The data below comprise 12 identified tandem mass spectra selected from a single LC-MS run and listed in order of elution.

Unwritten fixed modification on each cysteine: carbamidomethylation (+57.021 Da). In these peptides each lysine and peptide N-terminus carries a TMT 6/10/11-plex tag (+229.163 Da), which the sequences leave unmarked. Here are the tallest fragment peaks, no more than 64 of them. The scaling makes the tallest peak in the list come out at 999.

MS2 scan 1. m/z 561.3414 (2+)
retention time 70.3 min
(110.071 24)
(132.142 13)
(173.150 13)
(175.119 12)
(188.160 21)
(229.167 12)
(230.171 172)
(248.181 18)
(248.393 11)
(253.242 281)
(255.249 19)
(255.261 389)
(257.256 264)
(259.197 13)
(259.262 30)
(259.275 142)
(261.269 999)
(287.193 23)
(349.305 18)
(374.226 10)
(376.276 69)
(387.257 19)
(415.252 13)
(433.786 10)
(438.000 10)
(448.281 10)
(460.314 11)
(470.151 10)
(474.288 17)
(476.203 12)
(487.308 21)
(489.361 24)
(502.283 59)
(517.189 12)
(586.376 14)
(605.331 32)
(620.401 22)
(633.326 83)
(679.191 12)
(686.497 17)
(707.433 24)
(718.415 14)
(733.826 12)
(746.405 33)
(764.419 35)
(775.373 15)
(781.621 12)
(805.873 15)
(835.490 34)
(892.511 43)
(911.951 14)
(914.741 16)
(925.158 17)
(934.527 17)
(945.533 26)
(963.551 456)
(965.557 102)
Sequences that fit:
1. GGASMIK (probable, 90%)
Bonds covered: 5 of 6
Protein match: Uncharacterized protein (MGAL_10B064201, A0A8B6GK39)
Position in protein: 186-192
Labelled peaks:
tag ion	230.17
a1	259.20
b1	287.19
y1	376.28
a3	387.26
b3	415.25
a4	474.29
y2	489.36
b4	502.28
a5	605.33
y3	620.40
b5	633.33
y4	707.43
a6	718.42
b6	746.41
y6	835.49

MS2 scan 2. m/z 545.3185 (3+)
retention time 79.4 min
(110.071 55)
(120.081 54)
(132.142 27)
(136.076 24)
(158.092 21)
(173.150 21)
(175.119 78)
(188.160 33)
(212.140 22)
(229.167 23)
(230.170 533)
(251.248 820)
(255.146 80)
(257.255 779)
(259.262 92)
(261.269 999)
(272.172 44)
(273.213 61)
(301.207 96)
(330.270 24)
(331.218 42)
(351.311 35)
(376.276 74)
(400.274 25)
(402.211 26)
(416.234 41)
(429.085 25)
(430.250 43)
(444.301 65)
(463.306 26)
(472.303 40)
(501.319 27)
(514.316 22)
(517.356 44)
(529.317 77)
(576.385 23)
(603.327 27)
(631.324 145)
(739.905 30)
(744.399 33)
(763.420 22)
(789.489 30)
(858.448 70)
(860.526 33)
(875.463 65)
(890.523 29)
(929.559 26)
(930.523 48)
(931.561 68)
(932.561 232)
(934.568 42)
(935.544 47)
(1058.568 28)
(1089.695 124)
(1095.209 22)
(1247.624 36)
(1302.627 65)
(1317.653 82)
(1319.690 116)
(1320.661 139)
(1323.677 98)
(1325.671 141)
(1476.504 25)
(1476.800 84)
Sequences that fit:
1. AENSLNKFPR (probable, 90%)
Bonds covered: 7 of 9
Protein match: Uncharacterized protein (MGAL_10B075731, A0A8B6HFP0)
Position in protein: 31-40
Labelled peaks:
imm F	120.08
y1-NH3	158.09
y1	175.12
tag ion	230.17
y2-NH3	255.15
y2	272.17
a1	273.21
b1	301.21
y3-NH3	402.21
b2	430.25
a4	603.33
b4	631.32
b5	744.40
b6	858.45

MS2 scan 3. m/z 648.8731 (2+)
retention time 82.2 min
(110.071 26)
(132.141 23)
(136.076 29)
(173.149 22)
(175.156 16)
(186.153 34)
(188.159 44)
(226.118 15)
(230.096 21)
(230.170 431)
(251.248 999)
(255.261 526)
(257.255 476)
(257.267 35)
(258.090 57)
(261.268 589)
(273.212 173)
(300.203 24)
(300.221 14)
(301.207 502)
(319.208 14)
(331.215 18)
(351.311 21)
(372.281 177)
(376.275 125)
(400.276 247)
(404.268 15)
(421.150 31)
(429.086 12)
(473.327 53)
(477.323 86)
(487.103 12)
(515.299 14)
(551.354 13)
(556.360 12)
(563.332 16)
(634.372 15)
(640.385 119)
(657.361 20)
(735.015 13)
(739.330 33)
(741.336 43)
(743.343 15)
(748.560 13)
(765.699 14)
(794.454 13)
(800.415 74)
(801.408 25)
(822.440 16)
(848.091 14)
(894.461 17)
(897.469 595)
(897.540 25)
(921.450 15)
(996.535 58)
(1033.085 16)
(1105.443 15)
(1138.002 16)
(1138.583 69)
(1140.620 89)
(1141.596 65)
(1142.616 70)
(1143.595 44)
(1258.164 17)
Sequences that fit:
1. AVPCYTK (secure, 99%)
Bonds covered: 6 of 6
Protein match: Sperm-associated antigen 1 (MGAL_10B075671, A0A8B6DFC3)
Position in protein: 765-771
Labelled peaks:
imm Y	136.08
tag ion	230.17
a1	273.21
b1	301.21
a2	372.28
y1	376.28
b2	400.28
internal PCY	421.15
y2	477.32
y3	640.39
b4	657.36
y4	800.42
y5	897.47
y6	996.54

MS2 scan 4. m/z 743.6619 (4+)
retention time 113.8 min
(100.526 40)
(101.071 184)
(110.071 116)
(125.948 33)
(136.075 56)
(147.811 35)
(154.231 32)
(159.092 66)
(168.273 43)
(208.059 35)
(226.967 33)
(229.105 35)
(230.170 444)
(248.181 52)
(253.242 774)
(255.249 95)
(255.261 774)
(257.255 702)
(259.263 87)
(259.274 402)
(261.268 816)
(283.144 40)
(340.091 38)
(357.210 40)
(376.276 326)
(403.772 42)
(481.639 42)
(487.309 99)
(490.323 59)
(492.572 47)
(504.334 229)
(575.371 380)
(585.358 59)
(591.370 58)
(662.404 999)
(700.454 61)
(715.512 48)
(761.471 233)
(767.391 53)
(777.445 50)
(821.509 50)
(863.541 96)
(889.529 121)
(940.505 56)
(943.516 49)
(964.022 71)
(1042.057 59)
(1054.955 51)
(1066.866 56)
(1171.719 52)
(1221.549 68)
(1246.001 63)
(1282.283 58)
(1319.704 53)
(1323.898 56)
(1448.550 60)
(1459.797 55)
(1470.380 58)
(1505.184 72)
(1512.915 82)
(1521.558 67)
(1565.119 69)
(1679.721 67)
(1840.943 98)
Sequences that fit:
1. KFEFQPYRGDEVQQVSAQK (probable, 90%)
Bonds covered: 7 of 18
Protein match: SLIT-ROBO Rho GTPase activating protein (MGAL_10B058231, A0A8B6C944)
Position in protein: 328-346
Labelled peaks:
imm Q	101.07
imm Y	136.08
tag ion	230.17
y1	376.28
y2-NH3	487.31
y2	504.33
y3	575.37
y4	662.40
y5	761.47
b3	863.54
y6	889.53
b13²⁺	1042.06

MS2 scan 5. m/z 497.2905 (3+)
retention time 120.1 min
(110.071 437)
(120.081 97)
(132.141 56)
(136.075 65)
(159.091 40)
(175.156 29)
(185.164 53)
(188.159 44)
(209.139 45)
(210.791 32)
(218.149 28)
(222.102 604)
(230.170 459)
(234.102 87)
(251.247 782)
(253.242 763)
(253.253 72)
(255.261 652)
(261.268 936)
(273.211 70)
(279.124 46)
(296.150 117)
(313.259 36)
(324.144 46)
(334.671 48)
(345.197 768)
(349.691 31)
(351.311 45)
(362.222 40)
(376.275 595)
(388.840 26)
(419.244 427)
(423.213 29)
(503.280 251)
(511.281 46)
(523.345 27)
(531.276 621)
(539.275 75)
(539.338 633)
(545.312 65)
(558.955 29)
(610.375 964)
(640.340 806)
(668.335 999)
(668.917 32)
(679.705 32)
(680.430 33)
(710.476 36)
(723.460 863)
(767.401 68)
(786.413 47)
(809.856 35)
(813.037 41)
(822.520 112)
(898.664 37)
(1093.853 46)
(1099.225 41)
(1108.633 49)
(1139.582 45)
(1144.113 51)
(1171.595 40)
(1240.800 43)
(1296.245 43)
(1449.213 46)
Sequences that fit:
1. DWHVLAYK (secure, 99%)
Bonds covered: 7 of 7
Protein match: Uncharacterized protein (MGAL_10B029697, A0A8B6GZK4)
Position in protein: 299-306
Labelled peaks:
imm H	110.07
imm Y	136.08
imm W	159.09
tag ion	230.17
internal WH-CO	296.15
internal WH	324.14
b3²⁺	334.67
b1	345.20
y1	376.28
internal WHV	423.21
a2	503.28
b2	531.28
y2	539.34
y3	610.38
a3	640.34
b3	668.34
y4	723.46
b4	767.40
y5	822.52

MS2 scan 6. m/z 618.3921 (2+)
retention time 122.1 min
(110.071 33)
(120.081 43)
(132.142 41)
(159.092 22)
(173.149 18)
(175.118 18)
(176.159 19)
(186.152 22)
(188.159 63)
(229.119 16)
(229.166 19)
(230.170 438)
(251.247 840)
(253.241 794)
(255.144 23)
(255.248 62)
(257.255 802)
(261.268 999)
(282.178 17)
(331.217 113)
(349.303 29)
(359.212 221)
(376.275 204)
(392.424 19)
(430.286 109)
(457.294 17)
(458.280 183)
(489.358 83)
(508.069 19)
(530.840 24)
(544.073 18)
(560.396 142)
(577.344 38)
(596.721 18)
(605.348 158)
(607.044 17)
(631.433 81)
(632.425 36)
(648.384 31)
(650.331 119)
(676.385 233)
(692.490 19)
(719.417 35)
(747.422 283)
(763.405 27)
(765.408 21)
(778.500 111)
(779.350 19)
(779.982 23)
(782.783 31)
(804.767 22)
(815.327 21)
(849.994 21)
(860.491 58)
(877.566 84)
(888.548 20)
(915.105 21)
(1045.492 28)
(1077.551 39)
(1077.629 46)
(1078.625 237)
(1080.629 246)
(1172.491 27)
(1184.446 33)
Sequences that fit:
1. EVFAAIK (secure, 99%)
Bonds covered: 6 of 6
Protein match: Adenylate kinase (MGAL_10B014075, A0A8B6GKD6)
Position in protein: 215-221
Labelled peaks:
imm F	120.08
tag ion	230.17
a1	331.22
b1	359.21
y1	376.28
a2	430.29
b2	458.28
y2	489.36
y3	560.40
b3	605.35
y4	631.43
b4	676.39
b5	747.42
y5	778.50
y6	877.57

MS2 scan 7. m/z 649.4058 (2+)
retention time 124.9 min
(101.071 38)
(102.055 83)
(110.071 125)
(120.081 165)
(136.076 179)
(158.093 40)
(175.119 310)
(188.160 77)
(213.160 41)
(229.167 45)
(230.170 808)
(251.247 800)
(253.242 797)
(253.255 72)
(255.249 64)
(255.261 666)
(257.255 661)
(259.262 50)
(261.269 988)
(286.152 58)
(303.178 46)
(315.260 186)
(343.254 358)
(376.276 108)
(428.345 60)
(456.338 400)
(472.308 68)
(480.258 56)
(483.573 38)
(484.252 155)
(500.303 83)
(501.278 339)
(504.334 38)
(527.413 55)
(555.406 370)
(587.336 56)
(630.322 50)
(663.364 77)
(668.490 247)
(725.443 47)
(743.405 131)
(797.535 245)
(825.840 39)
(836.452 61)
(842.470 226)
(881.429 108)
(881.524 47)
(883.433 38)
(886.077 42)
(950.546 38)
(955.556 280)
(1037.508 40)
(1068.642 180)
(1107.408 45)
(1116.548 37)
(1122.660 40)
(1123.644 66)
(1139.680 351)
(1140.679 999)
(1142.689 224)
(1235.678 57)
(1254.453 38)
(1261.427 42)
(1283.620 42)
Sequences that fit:
1. LLVIEPTQR (secure, 99%)
Bonds covered: 7 of 8
Protein match: 3-phosphoinositide-dependent protein kinase 1 (MGAL_10B078445, A0A8B6HLU0)
Position in protein: 265-273
Labelled peaks:
imm Q	101.07
imm E	102.06
y1-NH3	158.09
y1	175.12
tag ion	230.17
y2-NH3	286.15
y2	303.18
a1	315.26
b1	343.25
a2	428.35
b2	456.34
y4-NH3	484.25
y4	501.28
a3	527.41
b3	555.41
y5	630.32
b4	668.49
y6	743.41
b5	797.54
y7	842.47
y8	955.56

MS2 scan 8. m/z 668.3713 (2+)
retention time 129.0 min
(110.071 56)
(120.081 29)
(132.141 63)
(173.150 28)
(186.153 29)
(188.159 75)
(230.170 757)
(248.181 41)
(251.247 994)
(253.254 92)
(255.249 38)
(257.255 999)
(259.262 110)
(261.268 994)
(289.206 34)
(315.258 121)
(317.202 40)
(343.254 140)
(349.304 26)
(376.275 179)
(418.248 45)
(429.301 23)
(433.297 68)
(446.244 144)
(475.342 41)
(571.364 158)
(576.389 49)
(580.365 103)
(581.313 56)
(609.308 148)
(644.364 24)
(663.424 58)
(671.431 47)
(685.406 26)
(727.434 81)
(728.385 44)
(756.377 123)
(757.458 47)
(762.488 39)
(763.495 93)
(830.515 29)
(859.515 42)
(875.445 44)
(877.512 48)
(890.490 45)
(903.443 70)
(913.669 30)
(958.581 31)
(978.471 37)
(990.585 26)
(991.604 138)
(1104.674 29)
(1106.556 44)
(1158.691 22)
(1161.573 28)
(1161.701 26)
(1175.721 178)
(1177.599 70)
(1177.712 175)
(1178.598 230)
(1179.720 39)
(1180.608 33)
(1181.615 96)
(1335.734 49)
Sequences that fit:
1. SEYFFGK (probable, 90%)
Bonds covered: 6 of 6
Protein match: Laminin, beta 1 (MGAL_10B068290, A0A8B6D042)
Position in protein: 540-546
Labelled peaks:
imm F	120.08
tag ion	230.17
a1	289.21
b1	317.20
y1	376.28
a2	418.25
y2	433.30
b2	446.24
y3	580.37
a3	581.31
b3	609.31
y4	727.43
a4	728.39
b4	756.38
a5	875.45
y5	890.49
b5	903.44
precursor	1335.73
Probable second peptide in the scan: ILDVSTVK [z=2] - y2 475.34, b3 571.36, y3 576.39, y4 663.42, y5 762.49, y6 877.51

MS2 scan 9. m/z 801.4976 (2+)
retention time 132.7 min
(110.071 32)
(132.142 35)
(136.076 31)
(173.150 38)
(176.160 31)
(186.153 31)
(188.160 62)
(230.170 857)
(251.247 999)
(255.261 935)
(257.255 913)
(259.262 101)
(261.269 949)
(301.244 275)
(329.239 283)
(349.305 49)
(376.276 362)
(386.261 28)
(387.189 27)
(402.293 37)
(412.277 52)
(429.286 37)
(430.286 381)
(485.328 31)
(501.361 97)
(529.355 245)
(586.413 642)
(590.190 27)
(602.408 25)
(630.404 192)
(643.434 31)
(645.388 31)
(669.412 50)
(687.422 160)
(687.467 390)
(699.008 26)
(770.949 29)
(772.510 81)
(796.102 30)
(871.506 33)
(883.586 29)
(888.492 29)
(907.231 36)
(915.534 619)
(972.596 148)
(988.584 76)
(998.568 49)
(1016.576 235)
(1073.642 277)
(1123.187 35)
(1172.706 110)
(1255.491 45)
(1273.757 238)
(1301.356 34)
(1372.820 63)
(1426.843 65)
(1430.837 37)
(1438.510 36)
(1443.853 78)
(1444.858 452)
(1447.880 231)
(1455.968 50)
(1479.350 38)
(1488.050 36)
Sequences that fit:
1. VTVTGLDTPIK (secure, 99%)
Bonds covered: 8 of 10
Protein match: Calponin-homology (CH) domain-containing protein (MGAL_10B092334B, A0A8B6CEG0)
Position in protein: 913-923
Labelled peaks:
tag ion	230.17
a1	301.24
b1	329.24
y1	376.28
internal TGLD	387.19
a2	402.29
b2-H2O	412.28
b2	430.29
a3	501.36
b3	529.36
y3	586.41
a4	602.41
b4	630.40
b5-H2O	669.41
b5	687.42
y4	687.47
b7	915.53
y7	972.60
a8	988.58
b8-H2O	998.57
b8	1016.58
y8	1073.64
y9	1172.71
y10	1273.76

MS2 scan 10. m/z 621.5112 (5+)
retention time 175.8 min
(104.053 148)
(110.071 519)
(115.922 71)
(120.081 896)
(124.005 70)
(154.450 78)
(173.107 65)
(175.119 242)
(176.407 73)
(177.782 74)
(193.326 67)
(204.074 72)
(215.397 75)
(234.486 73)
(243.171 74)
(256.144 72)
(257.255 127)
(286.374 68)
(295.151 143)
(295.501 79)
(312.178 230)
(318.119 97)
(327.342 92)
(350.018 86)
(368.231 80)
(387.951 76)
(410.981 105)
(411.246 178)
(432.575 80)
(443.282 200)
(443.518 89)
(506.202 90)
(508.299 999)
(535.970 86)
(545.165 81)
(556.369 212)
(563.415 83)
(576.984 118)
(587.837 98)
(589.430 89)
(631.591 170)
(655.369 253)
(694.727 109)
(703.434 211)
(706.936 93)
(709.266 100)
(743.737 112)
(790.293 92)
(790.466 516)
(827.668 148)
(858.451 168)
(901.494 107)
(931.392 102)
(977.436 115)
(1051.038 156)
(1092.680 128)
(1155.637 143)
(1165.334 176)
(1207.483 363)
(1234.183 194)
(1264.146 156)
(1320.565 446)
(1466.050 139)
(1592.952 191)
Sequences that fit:
1. NVLFSHLDDNERSDIFDAMFPVHR (probable, 90%)
Bonds covered: 10 of 23
Protein match: cAMP-dependent protein kinase regulator (MGAL_10B005773, A0A8B6DWN7)
Position in protein: 207-230
Labelled peaks:
imm M	104.05
imm H	110.07
imm F	120.08
y1	175.12
y2-NH3	295.15
y2	312.18
y3	411.25
b2	443.28
y4	508.30
b3	556.37
y5	655.37
b4	703.43
b5	790.47
b8	1155.64

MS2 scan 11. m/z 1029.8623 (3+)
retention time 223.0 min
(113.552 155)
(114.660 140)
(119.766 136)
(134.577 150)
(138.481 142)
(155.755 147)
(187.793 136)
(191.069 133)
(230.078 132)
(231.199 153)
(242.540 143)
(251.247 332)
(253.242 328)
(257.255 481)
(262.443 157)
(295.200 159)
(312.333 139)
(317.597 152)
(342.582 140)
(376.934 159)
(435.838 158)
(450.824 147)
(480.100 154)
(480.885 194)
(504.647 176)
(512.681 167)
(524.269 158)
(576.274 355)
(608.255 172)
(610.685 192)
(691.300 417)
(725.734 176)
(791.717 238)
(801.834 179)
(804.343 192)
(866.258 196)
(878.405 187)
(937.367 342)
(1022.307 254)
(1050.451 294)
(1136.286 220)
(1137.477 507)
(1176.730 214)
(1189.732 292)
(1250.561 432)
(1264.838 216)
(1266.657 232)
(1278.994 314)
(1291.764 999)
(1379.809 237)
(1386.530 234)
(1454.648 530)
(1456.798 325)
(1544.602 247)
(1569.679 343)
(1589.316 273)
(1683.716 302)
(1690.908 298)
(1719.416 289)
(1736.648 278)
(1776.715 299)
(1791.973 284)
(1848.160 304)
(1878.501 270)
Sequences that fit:
1. KDFTLLDINDGFLSLMDDNGETR (secure, 99%)
Bonds covered: 11 of 22
Protein match: Translation initiation factor 5A (MGAL_10B070807, A0A8B6BUC5)
Position in protein: 90-112
Labelled peaks:
y5	576.27
y6	691.30
y8	937.37
y9	1050.45
y10	1137.48
b6	1176.73
y11	1250.56
b7	1291.76
y13	1454.65
y14	1569.68
y15	1683.72

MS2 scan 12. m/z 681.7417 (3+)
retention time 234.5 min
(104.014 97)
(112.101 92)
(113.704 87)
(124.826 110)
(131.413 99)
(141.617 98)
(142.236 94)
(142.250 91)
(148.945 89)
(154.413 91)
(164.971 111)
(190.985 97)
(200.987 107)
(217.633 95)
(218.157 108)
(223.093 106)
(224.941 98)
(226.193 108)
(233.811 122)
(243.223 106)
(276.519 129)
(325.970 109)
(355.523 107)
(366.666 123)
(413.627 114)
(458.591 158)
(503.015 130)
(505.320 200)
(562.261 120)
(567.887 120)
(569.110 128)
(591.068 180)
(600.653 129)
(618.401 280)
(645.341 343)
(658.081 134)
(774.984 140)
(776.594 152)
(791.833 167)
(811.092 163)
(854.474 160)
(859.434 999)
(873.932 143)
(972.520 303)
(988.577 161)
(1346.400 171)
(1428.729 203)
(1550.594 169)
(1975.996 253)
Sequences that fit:
1. SVNDVDLIVGALLEK (probable, 90%)
Bonds covered: 5 of 14
Protein match: Peroxidase (MGAL_10B059459, A0A8B6GSJ9)
Position in protein: 483-497
Labelled peaks:
y2	505.32
y3	618.40
b4	645.34
b6	859.43
b7	972.52

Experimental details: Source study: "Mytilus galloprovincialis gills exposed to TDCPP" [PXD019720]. The sample material stems from Mytilus galloprovincialis. The proteins had been digested by trypsin. The experiment used LTQ Orbitrap Elite as its mass spectrometer.